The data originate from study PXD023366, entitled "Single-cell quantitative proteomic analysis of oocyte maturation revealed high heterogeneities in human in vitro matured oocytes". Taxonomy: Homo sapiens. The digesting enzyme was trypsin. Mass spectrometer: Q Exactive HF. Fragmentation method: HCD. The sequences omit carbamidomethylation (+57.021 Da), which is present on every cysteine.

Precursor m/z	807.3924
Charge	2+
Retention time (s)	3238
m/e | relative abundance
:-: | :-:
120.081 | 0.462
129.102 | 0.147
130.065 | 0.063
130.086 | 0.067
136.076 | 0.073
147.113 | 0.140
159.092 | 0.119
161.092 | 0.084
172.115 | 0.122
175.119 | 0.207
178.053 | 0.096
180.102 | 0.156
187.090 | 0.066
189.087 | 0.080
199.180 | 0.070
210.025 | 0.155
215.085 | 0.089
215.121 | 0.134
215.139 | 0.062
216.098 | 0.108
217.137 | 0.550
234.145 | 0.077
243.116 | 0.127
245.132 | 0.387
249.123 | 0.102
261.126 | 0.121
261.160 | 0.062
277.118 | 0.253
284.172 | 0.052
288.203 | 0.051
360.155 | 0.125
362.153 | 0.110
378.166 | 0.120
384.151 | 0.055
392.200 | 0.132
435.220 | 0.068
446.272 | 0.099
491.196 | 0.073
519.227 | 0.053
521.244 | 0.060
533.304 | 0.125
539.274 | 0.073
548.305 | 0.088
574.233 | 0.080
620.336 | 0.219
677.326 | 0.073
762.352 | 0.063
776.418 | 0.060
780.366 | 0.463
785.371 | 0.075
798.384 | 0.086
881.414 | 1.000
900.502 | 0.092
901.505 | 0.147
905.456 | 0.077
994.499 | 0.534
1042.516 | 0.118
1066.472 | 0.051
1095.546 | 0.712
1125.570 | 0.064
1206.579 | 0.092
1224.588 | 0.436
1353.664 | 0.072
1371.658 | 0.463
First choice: TNENLHELDLSNSK (0.90)
Modifications: none; Monoisotopic mass: 1612.7693 Da; Precursor error: +0.6 ppm; Intensity explained: 10%; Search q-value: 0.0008; Protein match: NACHT, LRR and PYD domains-containing protein 13 (NLRP13, Q86W25); Protein positions: 724-737; Taxon: Homo sapiens; Measured neutral mass: 1612.770 Da; Stretches of unproven order: T1-N2, E3-L5, L8-D9, S11-N12
Matched peaks: y1 (147.113), y2 (234.145), y4 (435.220), y5 (548.305), y7 (776.418), y8 (905.456), y9 (1042.516), b2 (216.098), b9 (1066.472), y1-H2O (129.102), y1-NH3 (130.086), p-H2O^2 (798.384)